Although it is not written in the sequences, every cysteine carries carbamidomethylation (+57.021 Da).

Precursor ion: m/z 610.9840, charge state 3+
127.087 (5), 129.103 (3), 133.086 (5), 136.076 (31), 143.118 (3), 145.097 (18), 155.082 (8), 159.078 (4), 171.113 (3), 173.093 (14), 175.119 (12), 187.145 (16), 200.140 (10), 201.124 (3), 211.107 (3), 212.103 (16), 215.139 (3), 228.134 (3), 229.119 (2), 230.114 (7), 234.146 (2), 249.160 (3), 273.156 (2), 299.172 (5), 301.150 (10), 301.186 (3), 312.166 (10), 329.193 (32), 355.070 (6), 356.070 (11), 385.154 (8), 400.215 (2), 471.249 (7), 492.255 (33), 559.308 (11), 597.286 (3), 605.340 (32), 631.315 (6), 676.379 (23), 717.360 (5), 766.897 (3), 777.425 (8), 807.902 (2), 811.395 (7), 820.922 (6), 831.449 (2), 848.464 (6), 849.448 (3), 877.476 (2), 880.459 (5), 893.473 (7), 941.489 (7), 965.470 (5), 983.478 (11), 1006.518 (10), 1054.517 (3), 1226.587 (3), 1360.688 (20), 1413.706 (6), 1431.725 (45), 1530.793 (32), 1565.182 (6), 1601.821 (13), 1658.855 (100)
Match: ATGAVAVLYDATALYPGR, carrying a sodium ion in place of a proton (+21.982 Da) at an undetermined site
Assignment confidence: fairly confident
Protein: Malate dehydrogenase (BJF96_g5212, A0A366NI16)
Taxon: Verticillium dahliae
Neutral mass: 1829.930 Da
Explained peaks:
127.087 5 n/a
129.103 3 n/a
133.086 5 n/a
136.076 31 imm(Y)
143.118 3 internal AV-CO
145.097 18 a2
155.082 8 b2-H2O
159.078 4 internal TG
171.113 3 internal AV
173.093 14 b2
175.119 12 y1
187.145 16 n/a
200.140 10 n/a
201.124 3 n/a
211.107 3 n/a
212.103 16 b3-H2O
215.139 3 n/a
228.134 3 internal GAV
229.119 2 n/a
230.114 7 b3
234.146 2 n/a
249.160 3 n/a
273.156 2 a4
299.172 5 internal GAVA
301.150 10 b4
301.186 3 n/a
312.166 10 y3-NH3
329.193 32 y3
355.070 6 n/a
356.070 11 n/a
385.154 8 n/a
400.215 2 b5
471.249 7 b6
492.255 33 y4
559.308 11 n/a
597.286 3 n/a
605.340 32 y5
631.315 6 y11²⁺
676.379 23 y6
717.360 5 n/a
766.897 3 n/a
777.425 8 y7
807.902 2 n/a
811.395 7 n/a
820.922 6 y16-H2O²⁺
831.449 2 y8-NH3
848.464 6 y8
849.448 3 n/a
877.476 2 n/a
880.459 5 y17²⁺
893.473 7 n/a
941.489 7 n/a
965.470 5 b10-H2O
983.478 11 b10
1006.518 10 n/a
1054.517 3 b11
1226.587 3 b13
1360.688 20 y12
1413.706 6 y13-H2O
1431.725 45 y13
1530.793 32 y14
1565.182 6 n/a
1601.821 13 y15
1658.855 100 y16

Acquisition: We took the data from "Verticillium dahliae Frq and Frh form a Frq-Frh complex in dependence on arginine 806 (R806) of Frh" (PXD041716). Source species: Verticillium dahliae JR2. Sample details: strain: JR2; material: mycelium; medium: simulated xylem medium; time: 2 days; extract: GFP pull-down eluate. The digesting enzyme was trypsin. Run on Q Exactive HF. Fragments with a clear isotope pattern were recalculated as singly charged ions.